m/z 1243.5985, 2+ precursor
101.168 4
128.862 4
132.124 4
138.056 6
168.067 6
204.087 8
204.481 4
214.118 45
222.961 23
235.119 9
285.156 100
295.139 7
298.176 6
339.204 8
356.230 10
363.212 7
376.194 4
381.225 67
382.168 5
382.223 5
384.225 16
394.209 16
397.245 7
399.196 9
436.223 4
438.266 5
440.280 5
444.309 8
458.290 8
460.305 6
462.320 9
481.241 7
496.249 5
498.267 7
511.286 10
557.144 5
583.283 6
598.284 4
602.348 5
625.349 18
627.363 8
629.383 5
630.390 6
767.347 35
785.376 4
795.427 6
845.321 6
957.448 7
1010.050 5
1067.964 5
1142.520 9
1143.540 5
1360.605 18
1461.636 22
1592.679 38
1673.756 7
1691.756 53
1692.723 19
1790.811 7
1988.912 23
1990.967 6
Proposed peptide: VNAVNPTVVMTSM[Oxidation]GQATWSDPHK
Estimated probability: 0.70
Runners-up: VNAVNPTVVMTSMGQATW[Oxidation]SDPHK 0.30
Protein match: L-xylulose reductase (DCXR, Q7Z4W1)
Matched peaks under the best match: 214.118 = b2 | 235.119 = int PH | 285.156 = b3 | 298.176 = int PTV | 356.230 = a4 | 363.212 = y3-H2O | 381.225 = y3 | 384.225 = b4 | 397.245 = int PTVV | 399.196 = int NAVN | 481.241 = b5-NH3 | 496.249 = y4 | 498.267 = b5 | 583.283 = y5 | 795.427 = b8 | 1360.605 = y12 | 1461.636 = y13 | 1592.679 = y14 | 1673.756 = y15-H2O | 1691.756 = y15 | 1790.811 = y16 | 1988.912 = y18 | 1990.967 = b19

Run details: The sample under study is from Homo sapiens. Recorded for this sample: material: liver tissue; method: LC-MS/MS, Q Exactive HF. Enzyme: trypsin. Fragmentation by HCD.